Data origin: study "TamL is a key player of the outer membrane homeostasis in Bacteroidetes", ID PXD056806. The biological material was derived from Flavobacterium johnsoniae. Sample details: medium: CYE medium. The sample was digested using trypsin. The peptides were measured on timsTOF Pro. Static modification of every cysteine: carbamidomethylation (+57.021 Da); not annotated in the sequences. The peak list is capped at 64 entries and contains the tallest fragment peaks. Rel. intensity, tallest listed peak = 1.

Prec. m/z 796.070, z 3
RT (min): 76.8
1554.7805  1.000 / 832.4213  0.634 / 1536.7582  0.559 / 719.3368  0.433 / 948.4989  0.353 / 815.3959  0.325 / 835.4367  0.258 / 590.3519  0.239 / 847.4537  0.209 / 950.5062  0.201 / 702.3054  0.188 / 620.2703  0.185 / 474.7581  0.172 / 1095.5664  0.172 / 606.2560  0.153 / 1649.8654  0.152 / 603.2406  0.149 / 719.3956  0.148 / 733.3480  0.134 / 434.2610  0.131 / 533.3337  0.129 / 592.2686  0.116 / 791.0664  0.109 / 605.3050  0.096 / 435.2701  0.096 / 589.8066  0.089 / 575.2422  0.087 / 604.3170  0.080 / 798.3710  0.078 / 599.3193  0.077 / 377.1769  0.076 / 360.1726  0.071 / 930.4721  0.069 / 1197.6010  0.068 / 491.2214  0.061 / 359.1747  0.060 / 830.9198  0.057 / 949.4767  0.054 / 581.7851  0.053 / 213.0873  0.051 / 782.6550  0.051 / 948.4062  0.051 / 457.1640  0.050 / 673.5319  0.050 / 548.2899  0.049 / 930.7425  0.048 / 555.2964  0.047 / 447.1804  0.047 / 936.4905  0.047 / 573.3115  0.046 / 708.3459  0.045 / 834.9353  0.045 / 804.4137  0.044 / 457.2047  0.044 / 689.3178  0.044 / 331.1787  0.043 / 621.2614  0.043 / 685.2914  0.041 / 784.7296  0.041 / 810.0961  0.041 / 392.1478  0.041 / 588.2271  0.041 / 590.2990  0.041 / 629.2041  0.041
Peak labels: 1554.78 = y14+, 832.42 = b7+, 1536.76 = y14-H2O+, 719.34 = b6+, 948.50 = y9+, 815.40 = b7-NH3+, 590.35 = y6+, 847.45 = y8+, 702.31 = b6-NH3+, 620.27 = b5+, 474.76 = y9++, 1095.57 = y10+, 1649.87 = y15-H2O+, 603.24 = b5-NH3+, 719.40 = y7+, 434.26 = y4+, 533.33 = y5+, 589.81 = y11-H2O++, 359.17 = int. PFN, 548.29 = y10++, 457.20 = b4+, 590.30 = y11-NH3++
Peptide matches:
- LDNNYVLPFNTFTQEGVTVSK (0.99)
Modifications: none
Calculated monoisotopic mass: 2385.1852 Da
Bond coverage: 11 of 20
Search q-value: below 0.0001
Taxon: Flavobacterium johnsoniae
Measured neutral mass: 2385.188 Da